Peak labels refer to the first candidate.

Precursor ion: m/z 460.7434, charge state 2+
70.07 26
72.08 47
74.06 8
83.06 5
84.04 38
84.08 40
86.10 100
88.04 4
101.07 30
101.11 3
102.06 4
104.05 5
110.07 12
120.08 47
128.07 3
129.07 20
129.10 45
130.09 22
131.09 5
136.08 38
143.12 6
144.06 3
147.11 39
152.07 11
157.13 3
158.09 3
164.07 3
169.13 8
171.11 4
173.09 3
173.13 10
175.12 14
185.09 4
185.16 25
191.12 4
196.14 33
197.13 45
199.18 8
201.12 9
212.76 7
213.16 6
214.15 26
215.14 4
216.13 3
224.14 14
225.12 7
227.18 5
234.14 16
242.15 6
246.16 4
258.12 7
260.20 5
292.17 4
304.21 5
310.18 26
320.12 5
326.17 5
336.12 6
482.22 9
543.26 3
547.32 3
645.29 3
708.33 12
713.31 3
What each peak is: 86.10: Imm-L/I | 72.08: Imm-V | 185.16: a2 | 175.12: y1 | 708.33: y6 | 74.06: Imm-T | 213.16: b2 | 547.32: y5 | 158.09: y1-NH3
Assignment: VIC[+58.0055]ALTSR [0.35]
Observed mass: 919.472 Da

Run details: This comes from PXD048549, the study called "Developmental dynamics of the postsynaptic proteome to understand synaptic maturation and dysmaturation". Organisms in this study: Callithrix jacchus and Mus musculus. Sample details: health: normal; time: adult; extract: postsynaptic density fraction. The digest was prepared with trypsin. MS instrument: Q Exactive HF-X | fragmentation: HCD.